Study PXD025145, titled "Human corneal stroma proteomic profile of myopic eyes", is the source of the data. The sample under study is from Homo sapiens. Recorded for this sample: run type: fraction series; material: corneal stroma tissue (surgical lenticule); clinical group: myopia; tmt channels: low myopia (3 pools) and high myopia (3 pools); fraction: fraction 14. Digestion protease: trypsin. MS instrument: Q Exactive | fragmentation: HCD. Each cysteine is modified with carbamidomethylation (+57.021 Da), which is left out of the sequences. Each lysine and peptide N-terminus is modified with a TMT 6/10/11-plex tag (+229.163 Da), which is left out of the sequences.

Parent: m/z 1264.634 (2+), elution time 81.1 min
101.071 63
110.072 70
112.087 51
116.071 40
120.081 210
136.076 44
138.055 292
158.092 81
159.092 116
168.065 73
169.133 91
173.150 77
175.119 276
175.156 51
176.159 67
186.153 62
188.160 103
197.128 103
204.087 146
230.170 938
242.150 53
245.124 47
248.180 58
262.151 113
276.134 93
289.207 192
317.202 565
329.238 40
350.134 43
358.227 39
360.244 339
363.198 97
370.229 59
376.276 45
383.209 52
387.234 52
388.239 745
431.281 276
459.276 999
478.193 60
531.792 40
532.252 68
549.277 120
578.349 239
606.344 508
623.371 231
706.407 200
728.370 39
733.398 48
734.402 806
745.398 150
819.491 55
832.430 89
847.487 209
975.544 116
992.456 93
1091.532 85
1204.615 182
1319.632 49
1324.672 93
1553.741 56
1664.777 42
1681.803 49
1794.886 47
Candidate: SAAFQIQSFDIVCSPVWTSR
Confidence: good, 90%
Modified residues: only the fixed ones; Chemical formula: C111[13C]4H175N28[15N]O33S; Order taken from the database: S8-F9, P15-V16
Identified fragments: immonium Q 101.07 | immonium R-NH3 112.09 | immonium F 120.08 | y1-NH3 158.09 | immonium W 159.09 | internal-PV-CO 169.13 | y1 175.12 | internal-PV 197.13 | intact tag 230.17 | internal-QI 242.15 | y2-NH3 245.12 | y2 262.15 | internal-FQ 276.13 | a1 289.21 | b1 317.20 | internal-SFD 350.13 | a2 360.24 | y3 363.20 | b2-H2O 370.23 | internal-PVW 383.21 | b2 388.24 | a3 431.28 | b3 459.28 | internal-QSFD 478.19 | y4-NH3 532.25 | y4 549.28 | a4 578.35 | b4 606.34 | a5 706.41 | y6-NH3 728.37 | b5 734.40 | y6 745.40 | a6 819.49 | y7 832.43 | b6 847.49 | b7 975.54 | y8 992.46 | y9 1091.53 | y10 1204.62 | y11 1319.63 | b10 1324.67 | y13 1553.74 | y14-NH3 1664.78 | y14 1681.80 | y15 1794.89